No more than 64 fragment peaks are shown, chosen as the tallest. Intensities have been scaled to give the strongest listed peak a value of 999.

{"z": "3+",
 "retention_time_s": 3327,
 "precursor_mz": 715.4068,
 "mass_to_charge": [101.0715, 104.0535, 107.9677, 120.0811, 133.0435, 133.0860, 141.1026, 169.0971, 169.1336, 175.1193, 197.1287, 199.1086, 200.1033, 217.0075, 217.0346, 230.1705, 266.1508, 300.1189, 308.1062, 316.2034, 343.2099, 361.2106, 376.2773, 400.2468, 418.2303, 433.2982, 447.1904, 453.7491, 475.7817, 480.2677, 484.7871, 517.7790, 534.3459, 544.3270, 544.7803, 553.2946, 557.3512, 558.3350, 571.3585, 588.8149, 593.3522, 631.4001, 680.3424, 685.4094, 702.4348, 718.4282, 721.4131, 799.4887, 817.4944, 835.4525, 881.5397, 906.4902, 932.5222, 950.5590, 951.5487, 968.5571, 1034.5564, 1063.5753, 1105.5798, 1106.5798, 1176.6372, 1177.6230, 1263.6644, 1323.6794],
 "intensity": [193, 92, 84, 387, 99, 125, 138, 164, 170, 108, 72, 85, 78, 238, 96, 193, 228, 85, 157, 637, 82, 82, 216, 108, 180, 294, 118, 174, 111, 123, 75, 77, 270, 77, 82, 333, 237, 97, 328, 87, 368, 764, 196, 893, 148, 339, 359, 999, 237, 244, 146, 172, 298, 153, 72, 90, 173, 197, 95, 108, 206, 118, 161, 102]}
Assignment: [TMT6plex]-VLDQPVSLMDVFPTVVR (99%)
Elemental formula: C95[13C]4H163N22[15N]O27S
Calculated monoisotopic mass: 2143.1914 Da
Error: +3.3 ppm
Matched intensity: 43%
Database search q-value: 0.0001
Neutral mass: 2143.199 Da
Order not shown by the fragments: V1-D3, P5-V6, P13-V16
Matched peaks: 101.07 -> immonium Q; 104.05 -> immonium M; 120.08 -> immonium F; 175.12 -> y1; 230.17 -> tag ion; 400.25 -> y7-H2O^2; 447.19 -> int(SLMD); 557.35 -> b3; 571.36 -> y5; 588.81 -> y10^2; 685.41 -> b4; 718.43 -> y6; 799.49 -> y7-H2O; 817.49 -> y7; 881.54 -> b6; 932.52 -> y8; 950.56 -> b7-H2O; 951.55 -> b7-NH3; 968.56 -> b7; 1063.58 -> y9; 1176.64 -> y10; 1263.66 -> y11
Another precursor seems to contribute: [TMT6plex]-YSIQNAQAAFC[Carbamidomethyl]FSETIPAPTGK[TMT6plex] [z=4] - 376.28 -> y1; 433.30 -> y2; 480.27 -> b2; 534.35 -> y3; 593.35 -> b3; 631.40 -> y4; 702.43 -> y5; 721.41 -> b4; 835.45 -> b5; 906.49 -> b6; 1105.58 -> b8

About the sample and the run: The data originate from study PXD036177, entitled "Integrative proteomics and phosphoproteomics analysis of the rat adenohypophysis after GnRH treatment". The sample derives from Rattus norvegicus. Sample conditions: material: adenohypophysis; multiplexed conditions: negative control and GnRH (gonadorelin) treated. The enzyme used for digestion was trypsin. Peptides were fragmented with HCD and the spectra were recorded on Q Exactive HF.